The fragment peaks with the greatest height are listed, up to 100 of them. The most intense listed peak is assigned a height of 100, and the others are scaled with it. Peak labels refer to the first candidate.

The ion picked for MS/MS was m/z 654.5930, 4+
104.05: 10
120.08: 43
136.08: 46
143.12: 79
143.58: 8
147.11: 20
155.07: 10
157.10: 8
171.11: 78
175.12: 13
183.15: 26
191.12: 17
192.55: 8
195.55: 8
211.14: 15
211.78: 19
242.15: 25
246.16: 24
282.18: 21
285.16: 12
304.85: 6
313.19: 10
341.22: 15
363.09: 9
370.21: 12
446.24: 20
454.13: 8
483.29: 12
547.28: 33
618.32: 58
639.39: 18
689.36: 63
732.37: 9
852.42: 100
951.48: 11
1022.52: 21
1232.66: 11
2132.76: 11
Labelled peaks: 104.05 = Imm-M; 136.08 = Imm-Y; 143.12 = a2; 157.10 = internal-VG; 171.11 = b2; 175.12 = y1; 183.15 = internal-PL-CO; 211.14 = internal-PL; 242.15 = b3; 246.16 = y2; 282.18 = internal-PLA; 285.16 = internal-GVQ; 313.19 = b4; 341.22 = internal-AGIV; 370.21 = b5; 446.24 = y4; 483.29 = b6; 547.28 = y5; 618.32 = y6; 639.39 = b8; 689.36 = y7; 852.42 = y8; 951.48 = y9; 1022.52 = y10; 1232.66 = y12
Candidate sequences:
1) AVAAGIVGVQVDGMDPLAVYAATAEAR [0.99]
Precursor error: +0.2 ppm | Explained intensity: 81% | Source protein: Pyruvate dehydrogenase E1 component subunit alpha (pdhA, P21881) | Location: 226-252 | Taxon: Bacillus subtilis | Neutral mass: 2614.343 Da | Residues the ladder does not order: A1-V2, V7-G8, V9-D15, P16-L17, A24-E25

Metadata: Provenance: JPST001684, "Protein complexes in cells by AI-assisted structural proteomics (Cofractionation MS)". Sample source (organism): Bacillus subtilis subsp. subtilis str. 168. Sample details: strain: 168. The sample was digested using trypsin. Instrument for these spectra: Q Exactive.